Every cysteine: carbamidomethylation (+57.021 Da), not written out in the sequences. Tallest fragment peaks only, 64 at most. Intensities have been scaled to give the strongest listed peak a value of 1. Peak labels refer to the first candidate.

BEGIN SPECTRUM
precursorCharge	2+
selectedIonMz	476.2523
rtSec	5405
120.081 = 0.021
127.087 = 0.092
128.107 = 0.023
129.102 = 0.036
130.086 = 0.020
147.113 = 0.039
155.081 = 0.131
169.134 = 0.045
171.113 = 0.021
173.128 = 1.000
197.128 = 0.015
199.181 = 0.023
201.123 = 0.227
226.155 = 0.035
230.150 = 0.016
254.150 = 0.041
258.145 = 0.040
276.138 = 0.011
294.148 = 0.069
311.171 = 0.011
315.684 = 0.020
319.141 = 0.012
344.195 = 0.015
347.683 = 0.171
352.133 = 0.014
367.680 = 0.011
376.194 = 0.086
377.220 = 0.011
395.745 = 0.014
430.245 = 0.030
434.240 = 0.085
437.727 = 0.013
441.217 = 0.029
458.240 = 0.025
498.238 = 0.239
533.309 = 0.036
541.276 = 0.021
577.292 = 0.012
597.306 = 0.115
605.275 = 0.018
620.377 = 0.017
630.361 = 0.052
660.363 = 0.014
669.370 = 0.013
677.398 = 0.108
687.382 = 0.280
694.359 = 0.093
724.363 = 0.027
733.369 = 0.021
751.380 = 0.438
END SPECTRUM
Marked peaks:
147.113,y1 +K
294.148,y2 +M(+15.99)
441.217,y3 +F
498.238,y4 +G
597.306,y5 +V
694.359,y6 +P
347.683,y6^2
751.380,y7 +G
376.194,y7^2
201.123,b2 +SL
258.145,b3 +G
129.102,y1-H2O
130.086,y1-NH3
276.138,y2-H2O
377.220,y3-CH4SO
434.240,y4-CH4SO
533.309,y5-CH4SO
630.361,y6-CH4SO
315.684,y6-CH4SO^2
687.382,y7-CH4SO
344.195,y7-CH4SO^2
367.680,y7-NH3^2
173.128,a2
230.150,a3
127.087,int(GP-CO)
155.081,int(GP)
169.134,int(PV-CO)
171.113,int(LG)
197.128,int(PV)
254.150,int(GPV)
311.171,int(GPVG)
352.133,int(GFM(+15.99))
120.081,imm. F
Suggested sequence: SLGPVGFM(+15.99)K
Match probability: 0.99
PTMs: oxidation on M8; Error: +0.5 ppm; Intensity explained: 89%; Bonds covered: 7 of 8; Protein: Cytochrome P450 3A5 (CYP3A5, P20815); Neutral mass: 950.490 Da; Order taken from the database: S1-L2

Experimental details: The sample was obtained from Homo sapiens. The protease here was trypsin. Tandem mass spectra were obtained by HCD.